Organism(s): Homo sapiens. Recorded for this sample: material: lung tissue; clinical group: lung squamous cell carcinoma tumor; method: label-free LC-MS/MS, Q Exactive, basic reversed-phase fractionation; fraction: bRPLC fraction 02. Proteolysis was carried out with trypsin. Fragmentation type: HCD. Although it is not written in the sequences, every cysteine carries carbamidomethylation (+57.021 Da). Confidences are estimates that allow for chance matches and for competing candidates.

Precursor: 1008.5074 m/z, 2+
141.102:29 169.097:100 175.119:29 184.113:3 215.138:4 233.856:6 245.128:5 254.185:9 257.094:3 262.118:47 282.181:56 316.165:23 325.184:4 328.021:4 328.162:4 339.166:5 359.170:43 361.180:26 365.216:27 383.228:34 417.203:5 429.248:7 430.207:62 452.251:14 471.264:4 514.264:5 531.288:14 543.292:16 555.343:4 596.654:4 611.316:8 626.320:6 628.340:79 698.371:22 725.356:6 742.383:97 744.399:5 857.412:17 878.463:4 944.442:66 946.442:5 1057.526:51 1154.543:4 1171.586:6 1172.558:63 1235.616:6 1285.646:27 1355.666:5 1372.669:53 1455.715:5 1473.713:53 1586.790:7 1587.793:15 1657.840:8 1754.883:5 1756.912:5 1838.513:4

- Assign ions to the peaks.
  175.119: y1 +R
361.180: y3 +GE
531.288: y5 +GL
628.340: y6 +P
742.383: y7 +N
857.412: y8 +D
944.442: y9 +S
1057.526: y10 +L
1172.558: y11 +D
1285.646: y12 +L
1372.669: y13 +S
1473.713: y14 +T
1586.790: y15 +L
1657.840: y16 +A
1754.883: y17 +P
262.118: b2 +[Carbamyl]-AF
359.170: b3 +P
430.207: b4 +A
543.292: b5 +L
514.264: y5-NH3
611.316: y6-NH3
725.356: y7-NH3
1154.543: y11-H2O
1455.715: y14-H2O
141.102: int(PA-CO)
169.097: int(PA)
215.138: int(LT)
245.128: int(FP)
282.181: int(PAL)
316.165: int(FPA)
325.184: int(PGLG)
383.228: int(PALT)
429.248: int(FPAL)

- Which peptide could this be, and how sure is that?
  [Carbamyl]-AFPALTSLDLSDNPGLGER [0.99]